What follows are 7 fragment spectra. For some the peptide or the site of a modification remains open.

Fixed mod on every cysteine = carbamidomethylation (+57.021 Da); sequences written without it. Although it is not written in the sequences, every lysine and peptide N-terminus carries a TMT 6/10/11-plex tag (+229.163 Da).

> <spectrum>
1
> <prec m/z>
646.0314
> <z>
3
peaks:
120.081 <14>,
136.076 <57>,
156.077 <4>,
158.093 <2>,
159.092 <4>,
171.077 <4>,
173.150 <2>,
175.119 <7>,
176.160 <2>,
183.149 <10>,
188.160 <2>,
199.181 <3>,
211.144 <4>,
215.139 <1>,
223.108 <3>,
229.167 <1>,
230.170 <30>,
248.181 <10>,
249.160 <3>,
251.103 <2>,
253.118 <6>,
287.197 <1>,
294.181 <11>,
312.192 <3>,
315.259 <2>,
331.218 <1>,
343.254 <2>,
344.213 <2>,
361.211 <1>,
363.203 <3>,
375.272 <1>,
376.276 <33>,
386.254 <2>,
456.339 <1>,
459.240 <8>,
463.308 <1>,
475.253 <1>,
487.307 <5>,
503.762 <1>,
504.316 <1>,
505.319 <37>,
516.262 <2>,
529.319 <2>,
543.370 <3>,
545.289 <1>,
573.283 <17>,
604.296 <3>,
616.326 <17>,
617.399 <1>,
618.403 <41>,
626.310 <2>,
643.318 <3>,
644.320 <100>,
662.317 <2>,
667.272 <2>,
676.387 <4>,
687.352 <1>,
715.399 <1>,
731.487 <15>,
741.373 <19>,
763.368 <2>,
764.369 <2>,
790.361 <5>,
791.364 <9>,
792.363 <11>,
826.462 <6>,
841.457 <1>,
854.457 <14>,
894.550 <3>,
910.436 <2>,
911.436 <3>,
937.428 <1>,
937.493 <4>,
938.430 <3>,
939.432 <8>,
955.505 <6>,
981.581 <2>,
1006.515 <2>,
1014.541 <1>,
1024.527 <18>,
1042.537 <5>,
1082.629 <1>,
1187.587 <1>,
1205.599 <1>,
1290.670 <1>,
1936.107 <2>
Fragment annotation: 376.276 y1 +K, 505.319 y2 +E, 618.403 y3 +I, 731.487 y4 +I, 894.550 y5 +Y, 981.581 y6 +S, 1082.629 y7 +T, 344.213 b1 +N, 459.240 b2 +D, 516.262 b3 +G, 573.283 b4 +G, 644.320 b5 +A, 741.373 b6 +P, 854.457 b7 +I, 955.505 b8 +T, 1042.537 b9 +S, 1205.599 b10 +Y, 487.307 y2-18, 626.310 b5-18, 937.493 b8-18, 1024.527 b9-18, 1187.587 b10-18, 545.289 a4, 616.326 a5, 826.462 a7, 1014.541 a9, 183.149 internal PI-28, 211.144 internal PI, 215.139 internal IT, 223.108 internal SY-28, 251.103 internal SY, 294.181 internal PIT-18, 312.192 internal PIT, 136.076 imm Y, 230.170 intact tag
Call: NDGGAPITSYIIEK (99%)

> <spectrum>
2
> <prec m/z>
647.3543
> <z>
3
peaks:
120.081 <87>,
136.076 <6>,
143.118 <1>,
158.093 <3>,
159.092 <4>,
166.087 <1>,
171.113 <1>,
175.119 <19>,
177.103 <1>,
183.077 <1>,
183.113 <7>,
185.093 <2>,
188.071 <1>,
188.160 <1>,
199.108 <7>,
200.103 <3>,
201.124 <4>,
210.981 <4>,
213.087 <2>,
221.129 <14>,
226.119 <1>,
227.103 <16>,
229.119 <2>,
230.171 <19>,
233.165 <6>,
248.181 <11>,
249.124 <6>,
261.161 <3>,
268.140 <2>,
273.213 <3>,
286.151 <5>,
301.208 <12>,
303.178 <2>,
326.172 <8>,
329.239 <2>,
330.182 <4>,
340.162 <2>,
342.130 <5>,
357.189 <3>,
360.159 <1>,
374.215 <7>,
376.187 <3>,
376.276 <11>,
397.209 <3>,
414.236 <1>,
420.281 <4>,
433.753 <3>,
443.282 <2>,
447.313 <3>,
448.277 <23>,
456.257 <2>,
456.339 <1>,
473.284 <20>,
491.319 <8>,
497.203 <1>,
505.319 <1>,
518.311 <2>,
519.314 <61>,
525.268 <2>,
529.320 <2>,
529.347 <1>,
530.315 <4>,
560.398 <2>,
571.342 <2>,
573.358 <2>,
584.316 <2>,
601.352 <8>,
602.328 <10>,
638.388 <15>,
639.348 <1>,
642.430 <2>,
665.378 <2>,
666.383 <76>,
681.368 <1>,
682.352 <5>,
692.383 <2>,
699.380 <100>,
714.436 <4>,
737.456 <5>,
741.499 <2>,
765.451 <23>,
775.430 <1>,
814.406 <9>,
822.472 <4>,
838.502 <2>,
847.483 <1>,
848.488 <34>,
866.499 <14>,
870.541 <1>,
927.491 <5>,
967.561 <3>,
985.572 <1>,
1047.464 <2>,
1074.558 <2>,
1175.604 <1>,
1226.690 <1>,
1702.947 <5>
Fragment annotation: none made
Call: unidentified

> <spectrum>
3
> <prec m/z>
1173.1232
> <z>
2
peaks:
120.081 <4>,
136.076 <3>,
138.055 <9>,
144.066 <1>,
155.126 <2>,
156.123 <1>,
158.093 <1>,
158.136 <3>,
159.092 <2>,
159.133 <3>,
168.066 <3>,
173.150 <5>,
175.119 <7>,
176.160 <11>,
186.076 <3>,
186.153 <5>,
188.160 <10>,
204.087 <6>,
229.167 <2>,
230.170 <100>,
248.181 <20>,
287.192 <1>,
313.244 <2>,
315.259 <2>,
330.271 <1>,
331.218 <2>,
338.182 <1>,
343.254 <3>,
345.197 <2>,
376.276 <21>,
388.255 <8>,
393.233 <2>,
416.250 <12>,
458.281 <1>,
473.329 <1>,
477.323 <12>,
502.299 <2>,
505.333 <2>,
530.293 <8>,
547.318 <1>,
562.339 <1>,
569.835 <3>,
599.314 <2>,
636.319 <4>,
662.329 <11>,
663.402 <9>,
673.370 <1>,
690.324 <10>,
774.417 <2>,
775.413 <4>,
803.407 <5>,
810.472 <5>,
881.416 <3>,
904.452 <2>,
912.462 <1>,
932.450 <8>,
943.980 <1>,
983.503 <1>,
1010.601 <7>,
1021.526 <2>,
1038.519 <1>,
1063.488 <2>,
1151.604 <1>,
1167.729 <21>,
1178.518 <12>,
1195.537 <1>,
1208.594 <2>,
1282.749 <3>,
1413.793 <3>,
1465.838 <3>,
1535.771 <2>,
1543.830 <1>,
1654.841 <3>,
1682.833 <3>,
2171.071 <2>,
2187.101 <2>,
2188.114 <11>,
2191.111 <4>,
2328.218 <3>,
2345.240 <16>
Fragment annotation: 376.276 y1 +K, 477.323 y2 +T, 663.402 y3 +W, 810.472 y4 +F, 1167.729 y5 +K, 1282.749 y6 +D, 1413.793 y7 +M, 416.250 b1 +W, 530.293 b2 +N, 690.324 b3 +C, 803.407 b4 +I, 932.450 b5 +E, 1063.488 b6 +M, 1178.518 b7 +D, 1535.771 b8 +K, 1682.833 b9 +F, 388.255 a1, 502.299 a2, 662.329 a3, 775.413 a4, 904.452 a5, 1654.841 a9, 2345.240 precursor, 120.081 imm F, 159.092 imm W, 230.170 intact tag
Call: WNCIEMDKFWTK (99%)

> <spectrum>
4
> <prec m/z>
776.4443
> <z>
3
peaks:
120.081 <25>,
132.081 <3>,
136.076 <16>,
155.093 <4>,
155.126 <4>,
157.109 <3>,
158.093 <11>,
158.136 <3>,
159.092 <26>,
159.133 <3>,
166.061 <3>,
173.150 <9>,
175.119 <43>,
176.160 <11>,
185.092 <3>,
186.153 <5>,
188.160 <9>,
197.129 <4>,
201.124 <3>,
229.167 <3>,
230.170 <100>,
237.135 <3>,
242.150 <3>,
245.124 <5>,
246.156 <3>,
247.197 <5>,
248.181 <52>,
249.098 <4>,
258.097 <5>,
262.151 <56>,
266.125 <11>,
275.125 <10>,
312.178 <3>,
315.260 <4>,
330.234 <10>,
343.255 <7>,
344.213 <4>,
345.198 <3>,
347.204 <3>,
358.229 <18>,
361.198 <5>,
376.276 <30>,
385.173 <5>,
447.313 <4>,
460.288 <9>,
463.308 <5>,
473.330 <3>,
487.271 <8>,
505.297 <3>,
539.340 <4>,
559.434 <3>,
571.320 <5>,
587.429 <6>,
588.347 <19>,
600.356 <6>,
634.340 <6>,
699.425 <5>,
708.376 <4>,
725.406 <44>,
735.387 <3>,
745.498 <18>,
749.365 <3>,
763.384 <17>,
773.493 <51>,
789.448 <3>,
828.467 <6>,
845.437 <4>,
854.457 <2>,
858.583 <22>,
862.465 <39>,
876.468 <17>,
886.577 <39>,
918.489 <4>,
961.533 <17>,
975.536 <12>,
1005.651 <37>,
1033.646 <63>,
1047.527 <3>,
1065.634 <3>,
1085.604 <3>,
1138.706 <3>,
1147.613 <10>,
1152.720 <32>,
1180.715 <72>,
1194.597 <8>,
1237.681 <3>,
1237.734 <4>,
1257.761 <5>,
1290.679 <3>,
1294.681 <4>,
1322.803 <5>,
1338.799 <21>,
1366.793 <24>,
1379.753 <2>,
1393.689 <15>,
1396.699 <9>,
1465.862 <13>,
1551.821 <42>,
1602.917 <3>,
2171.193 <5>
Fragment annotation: 175.119 y1 +R, 961.533 y8, 1147.613 y9 +W, 1294.681 y10 +F, 587.429 b1 +K, 773.493 b3 +GE, 886.577 b4 +L, 1033.646 b5 +F, 1180.715 b6 +F, 1366.793 b7 +W, 157.109 y1-18, 158.093 y1-17, 559.434 a1, 745.498 a3, 858.583 a4, 1005.651 a5, 1152.720 a6, 1338.799 a7, 120.081 imm F, 159.092 imm W, 230.170 intact tag
Call: KGELFFWAHHQLTVR (99%)

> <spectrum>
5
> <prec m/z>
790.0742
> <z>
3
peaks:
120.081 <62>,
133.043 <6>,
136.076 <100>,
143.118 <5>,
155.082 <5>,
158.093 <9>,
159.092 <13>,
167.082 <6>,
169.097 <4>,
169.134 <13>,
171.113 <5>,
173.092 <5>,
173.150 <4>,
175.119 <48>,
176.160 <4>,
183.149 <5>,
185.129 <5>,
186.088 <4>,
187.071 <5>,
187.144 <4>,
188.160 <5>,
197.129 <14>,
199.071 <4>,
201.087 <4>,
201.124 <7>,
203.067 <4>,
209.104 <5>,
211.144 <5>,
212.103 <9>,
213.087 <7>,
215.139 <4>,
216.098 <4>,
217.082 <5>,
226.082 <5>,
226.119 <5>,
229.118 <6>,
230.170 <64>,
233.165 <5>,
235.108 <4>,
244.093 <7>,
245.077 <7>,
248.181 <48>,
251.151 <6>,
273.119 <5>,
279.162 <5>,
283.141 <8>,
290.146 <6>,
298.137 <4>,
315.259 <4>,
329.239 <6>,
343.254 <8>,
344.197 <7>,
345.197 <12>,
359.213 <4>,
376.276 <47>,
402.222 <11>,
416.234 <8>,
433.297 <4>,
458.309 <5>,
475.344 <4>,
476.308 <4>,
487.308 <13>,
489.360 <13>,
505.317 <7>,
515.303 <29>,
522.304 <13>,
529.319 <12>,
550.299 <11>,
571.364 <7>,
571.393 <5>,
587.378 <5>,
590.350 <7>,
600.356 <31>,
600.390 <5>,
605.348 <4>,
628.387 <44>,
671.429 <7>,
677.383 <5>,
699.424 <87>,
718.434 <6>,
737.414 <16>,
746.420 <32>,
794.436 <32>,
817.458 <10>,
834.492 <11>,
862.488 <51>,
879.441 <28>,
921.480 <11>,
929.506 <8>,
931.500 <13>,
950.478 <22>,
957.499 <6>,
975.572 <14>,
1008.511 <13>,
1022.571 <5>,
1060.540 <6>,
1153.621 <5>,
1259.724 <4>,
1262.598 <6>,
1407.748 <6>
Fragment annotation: 175.119 y1 +R, 290.146 y2 +D, 550.299 y4 +FL, 746.420 y6 +PV, 817.458 y7 +A, 931.500 y8 +N, 1060.540 y9 +E, 1262.598 y11 +SD, 345.197 b1 +D, 402.222 b2 +G, 515.303 b3 +L, 628.387 b4 +L, 699.424 b5 +A, 862.488 b6 +Y, 975.572 b7 +L, 158.093 y1-17, 273.119 y2-17, 487.308 a3, 600.390 a4, 671.429 a5, 834.492 a6, 143.118 internal GL-28, 169.097 internal AP, 169.134 internal PV-28, 171.113 internal GL, 185.129 internal LA, 186.088 internal NA, 197.129 internal PV, 201.124 internal LD-28, 203.067 internal SD, 216.098 internal EN-28, 217.082 internal DE-28, 226.082 internal EN-18, 229.118 internal LD, 235.108 internal AY, 244.093 internal EN, 245.077 internal DE, 283.141 internal NAP, 344.197 internal PVF, 120.081 imm F, 136.076 imm Y, 230.170 intact tag
Call: DGLLAYLMSDENAPVFLDR (99%)

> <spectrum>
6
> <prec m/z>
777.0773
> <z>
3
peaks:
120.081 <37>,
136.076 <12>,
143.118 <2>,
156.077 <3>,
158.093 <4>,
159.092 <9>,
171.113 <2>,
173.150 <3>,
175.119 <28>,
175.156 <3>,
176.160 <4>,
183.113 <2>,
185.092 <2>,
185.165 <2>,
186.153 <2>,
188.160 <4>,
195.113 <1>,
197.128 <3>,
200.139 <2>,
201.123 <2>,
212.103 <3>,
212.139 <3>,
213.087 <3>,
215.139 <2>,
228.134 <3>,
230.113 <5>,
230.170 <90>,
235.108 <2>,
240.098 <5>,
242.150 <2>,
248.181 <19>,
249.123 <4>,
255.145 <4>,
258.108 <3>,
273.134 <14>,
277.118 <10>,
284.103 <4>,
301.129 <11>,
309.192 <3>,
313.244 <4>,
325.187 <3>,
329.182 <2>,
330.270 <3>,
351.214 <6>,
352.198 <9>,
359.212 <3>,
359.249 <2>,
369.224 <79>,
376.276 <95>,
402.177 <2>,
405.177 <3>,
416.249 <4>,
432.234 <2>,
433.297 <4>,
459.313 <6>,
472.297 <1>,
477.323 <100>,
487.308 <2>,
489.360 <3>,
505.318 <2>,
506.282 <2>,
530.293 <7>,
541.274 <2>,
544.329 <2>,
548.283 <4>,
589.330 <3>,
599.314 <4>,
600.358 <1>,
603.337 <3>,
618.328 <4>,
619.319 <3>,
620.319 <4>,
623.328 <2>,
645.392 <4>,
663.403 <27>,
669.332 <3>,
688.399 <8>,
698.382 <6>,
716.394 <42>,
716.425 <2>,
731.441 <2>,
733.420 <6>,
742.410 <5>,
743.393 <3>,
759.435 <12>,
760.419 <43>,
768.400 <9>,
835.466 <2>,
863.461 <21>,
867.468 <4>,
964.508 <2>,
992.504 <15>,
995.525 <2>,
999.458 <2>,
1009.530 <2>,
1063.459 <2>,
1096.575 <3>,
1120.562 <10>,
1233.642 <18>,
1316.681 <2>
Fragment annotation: 175.119 y1 +R, 369.224 y3 +PP, 541.274 y5 +GD, 669.332 y6 +Q, 768.400 y7 +V, 867.468 y8 +V, 995.525 y9 +Q, 1096.575 y10 +T, 416.249 b1 +W, 530.293 b2 +N, 716.394 b4 +SV, 863.461 b5 +F, 992.504 b6 +E, 1120.562 b7 +Q, 1233.642 b8 +L, 158.093 y1-17, 255.145 y2-17, 351.214 y3-18, 352.198 y3-17, 599.314 b3-18, 698.382 b4-18, 1316.681 b9-18, 589.330 a3, 688.399 a4, 835.466 a5, 964.508 a6, 329.182 internal TQV, 405.177 internal FEQ, 120.081 imm F, 159.092 imm W, 230.170 intact tag
Call: WNSVFEQLTQVVQGDPPR (99%)

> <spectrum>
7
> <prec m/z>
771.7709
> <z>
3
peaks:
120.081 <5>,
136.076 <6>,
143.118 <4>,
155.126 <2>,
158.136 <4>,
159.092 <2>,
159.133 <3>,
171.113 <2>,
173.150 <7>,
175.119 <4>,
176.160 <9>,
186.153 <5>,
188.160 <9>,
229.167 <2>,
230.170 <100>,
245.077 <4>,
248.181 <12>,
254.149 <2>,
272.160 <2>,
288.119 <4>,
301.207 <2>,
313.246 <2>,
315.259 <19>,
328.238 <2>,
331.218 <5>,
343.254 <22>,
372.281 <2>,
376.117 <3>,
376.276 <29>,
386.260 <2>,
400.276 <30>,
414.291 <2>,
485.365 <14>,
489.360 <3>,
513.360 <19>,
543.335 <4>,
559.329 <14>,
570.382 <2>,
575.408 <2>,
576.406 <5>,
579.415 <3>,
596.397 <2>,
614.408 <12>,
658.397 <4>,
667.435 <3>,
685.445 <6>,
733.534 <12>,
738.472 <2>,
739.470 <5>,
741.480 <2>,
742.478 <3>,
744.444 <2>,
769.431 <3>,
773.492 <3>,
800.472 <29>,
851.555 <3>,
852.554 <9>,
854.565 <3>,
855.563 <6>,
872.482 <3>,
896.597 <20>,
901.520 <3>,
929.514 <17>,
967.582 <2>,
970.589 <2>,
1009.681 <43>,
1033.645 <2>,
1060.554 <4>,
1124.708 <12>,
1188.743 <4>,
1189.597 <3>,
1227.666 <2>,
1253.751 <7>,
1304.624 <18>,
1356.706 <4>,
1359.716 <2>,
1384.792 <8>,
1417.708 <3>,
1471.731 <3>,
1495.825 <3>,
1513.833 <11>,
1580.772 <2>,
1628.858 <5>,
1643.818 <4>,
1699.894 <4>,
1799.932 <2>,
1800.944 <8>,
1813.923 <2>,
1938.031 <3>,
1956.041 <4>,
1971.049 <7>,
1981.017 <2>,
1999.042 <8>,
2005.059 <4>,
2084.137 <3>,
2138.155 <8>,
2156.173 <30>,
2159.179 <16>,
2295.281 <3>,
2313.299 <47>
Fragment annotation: 376.276 y1 +K, 733.534 y2 +K, 896.597 y3 +Y, 1009.681 y4 +I, 1513.833 y8, 1628.858 y9 +D, 1699.894 y10 +A, 1800.944 y11 +T, 1971.049 y13 +GI, 343.254 b1 +L, 400.276 b2 +G, 513.360 b3 +I, 614.408 b4 +T, 685.445 b5 +A, 800.472 b6 +D, 1304.624 b10, 1417.708 b11 +I, 1580.772 b12 +Y, 1938.031 b13 +K, 1495.825 y8-18, 596.397 b4-18, 667.435 b5-18, 315.259 a1, 372.281 a2, 485.365 a3, 2313.299 precursor, 143.118 internal GI-28, 171.113 internal GI, 254.149 internal GIT-18, 272.160 internal GIT, 288.119 internal TAD, 376.117 internal DME, 136.076 imm Y, 230.170 intact tag
Call: LGITADDMEEIYKK (99%)

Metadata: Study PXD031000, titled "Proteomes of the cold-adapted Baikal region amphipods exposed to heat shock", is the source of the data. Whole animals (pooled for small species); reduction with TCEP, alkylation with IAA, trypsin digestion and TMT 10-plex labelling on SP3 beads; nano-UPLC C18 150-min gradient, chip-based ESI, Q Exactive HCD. Enzymatic digestion was performed using trypsin. The experiment used Q Exactive as its mass spectrometer. Fragments with a clear isotope pattern were recalculated as singly charged ions.